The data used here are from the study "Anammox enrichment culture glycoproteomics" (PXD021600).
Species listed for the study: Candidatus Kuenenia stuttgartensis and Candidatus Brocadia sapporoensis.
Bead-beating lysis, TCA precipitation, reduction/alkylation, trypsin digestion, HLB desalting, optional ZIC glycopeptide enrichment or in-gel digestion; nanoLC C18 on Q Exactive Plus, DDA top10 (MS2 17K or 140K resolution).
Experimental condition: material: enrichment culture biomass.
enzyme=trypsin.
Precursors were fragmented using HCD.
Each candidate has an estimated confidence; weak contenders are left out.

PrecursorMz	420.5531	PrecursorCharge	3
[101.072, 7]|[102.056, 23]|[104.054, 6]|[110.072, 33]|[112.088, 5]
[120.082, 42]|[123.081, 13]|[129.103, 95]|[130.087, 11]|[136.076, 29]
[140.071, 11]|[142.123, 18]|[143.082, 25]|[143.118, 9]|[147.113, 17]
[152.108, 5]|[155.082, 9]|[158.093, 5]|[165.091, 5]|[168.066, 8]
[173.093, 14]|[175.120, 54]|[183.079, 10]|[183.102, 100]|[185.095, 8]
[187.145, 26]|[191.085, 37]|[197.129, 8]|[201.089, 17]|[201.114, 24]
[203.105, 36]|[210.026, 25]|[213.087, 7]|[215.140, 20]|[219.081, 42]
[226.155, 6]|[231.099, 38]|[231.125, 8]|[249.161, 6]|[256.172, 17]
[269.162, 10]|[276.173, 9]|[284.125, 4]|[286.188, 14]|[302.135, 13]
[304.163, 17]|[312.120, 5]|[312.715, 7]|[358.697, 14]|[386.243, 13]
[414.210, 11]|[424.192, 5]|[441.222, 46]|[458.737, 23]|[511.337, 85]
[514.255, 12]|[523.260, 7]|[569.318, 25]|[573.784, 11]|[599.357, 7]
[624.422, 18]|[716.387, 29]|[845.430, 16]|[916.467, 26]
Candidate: ITEAEFKHER
Probability correct: 99%
Could also be: nothing close
Modified residues: none
Formula: C55H86N16O18
Cleavages seen: 9 of 9
Stretches of unproven order: none
Fragment annotation:
[101.072, 7] = unknown|[102.056, 23] = imm(E)|[104.054, 6] = unknown|[110.072, 33] = imm(H)|[112.088, 5] = imm(R-NH3)
[120.082, 42] = imm(F)|[123.081, 13] = unknown|[129.103, 95] = unknown|[130.087, 11] = unknown|[136.076, 29] = unknown
[140.071, 11] = unknown|[142.123, 18] = unknown|[143.082, 25] = unknown|[143.118, 9] = unknown|[147.113, 17] = unknown
[152.108, 5] = unknown|[155.082, 9] = unknown|[158.093, 5] = y1-NH3|[165.091, 5] = unknown|[168.066, 8] = unknown
[173.093, 14] = unknown|[175.120, 54] = y1|[183.079, 10] = unknown|[183.102, 100] = unknown|[185.095, 8] = unknown
[187.145, 26] = a2|[191.085, 37] = unknown|[197.129, 8] = b2-H2O|[201.089, 17] = unknown|[201.114, 24] = unknown
[203.105, 36] = unknown|[210.026, 25] = unknown|[213.087, 7] = unknown|[215.140, 20] = b2|[219.081, 42] = unknown
[226.155, 6] = unknown|[231.099, 38] = unknown|[231.125, 8] = unknown|[249.161, 6] = unknown|[256.172, 17] = unknown
[269.162, 10] = unknown|[276.173, 9] = unknown|[284.125, 4] = internal TEA-H2O|[286.188, 14] = unknown|[302.135, 13] = internal TEA
[304.163, 17] = y2|[312.120, 5] = unknown|[312.715, 7] = unknown|[358.697, 14] = y5++|[386.243, 13] = unknown
[414.210, 11] = y6-H2O++|[424.192, 5] = y3-NH3|[441.222, 46] = y3|[458.737, 23] = y7++|[511.337, 85] = unknown
[514.255, 12] = y8-H2O++|[523.260, 7] = y8++|[569.318, 25] = y4|[573.784, 11] = y9++|[599.357, 7] = unknown
[624.422, 18] = unknown|[716.387, 29] = y5|[845.430, 16] = y6|[916.467, 26] = y7